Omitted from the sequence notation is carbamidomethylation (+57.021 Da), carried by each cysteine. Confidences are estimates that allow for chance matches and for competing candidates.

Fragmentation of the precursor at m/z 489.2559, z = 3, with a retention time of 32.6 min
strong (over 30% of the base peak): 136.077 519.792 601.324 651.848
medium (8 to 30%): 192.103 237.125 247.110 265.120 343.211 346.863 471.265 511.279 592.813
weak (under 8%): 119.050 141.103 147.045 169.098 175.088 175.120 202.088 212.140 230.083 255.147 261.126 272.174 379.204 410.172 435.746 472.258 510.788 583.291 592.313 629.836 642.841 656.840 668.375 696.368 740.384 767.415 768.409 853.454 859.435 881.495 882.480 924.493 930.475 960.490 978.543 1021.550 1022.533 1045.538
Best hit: YTYPALREEAPR
P(correct): 99%
Mass error: +6.6 ppm; Bond coverage: 10 of 11; Protein: A-type potassium channel modulatory protein KCNIP2 (KCNIP2, Q9NS61); Protein positions: 215-226; Species: Homo sapiens; Observed mass: 1464.746 Da
Assigned peaks: 136.077 -> imm. Y, 141.103 -> PA-CO internal, 169.098 -> PA internal, 175.120 -> y1+, 237.125 -> a2+, 247.110 -> b2-H2O+, 255.147 -> y2-NH3+, 261.126 -> YP internal, 265.120 -> b2+, 272.174 -> y2+, 343.211 -> y3+, 346.863 -> y9+++, 379.204 -> y6++, 410.172 -> b3-H2O+, 435.746 -> y7++, 471.265 -> y8++, 472.258 -> y4+, 510.788 -> y9-H2O++, 511.279 -> y9-NH3++, 519.792 -> y9++, 583.291 -> y5-H2O+, 592.313 -> y10-H2O++, 592.813 -> y10-NH3++, 601.324 -> y10++, 642.841 -> y11-H2O++, 651.848 -> y11++, 696.368 -> PALREE internal, 853.454 -> y7-NH3+, 924.493 -> y8-NH3+, 1021.550 -> y9-NH3+

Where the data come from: Organism: Homo sapiens. The sample was digested using trypsin. The data were collected using HCD fragmentation.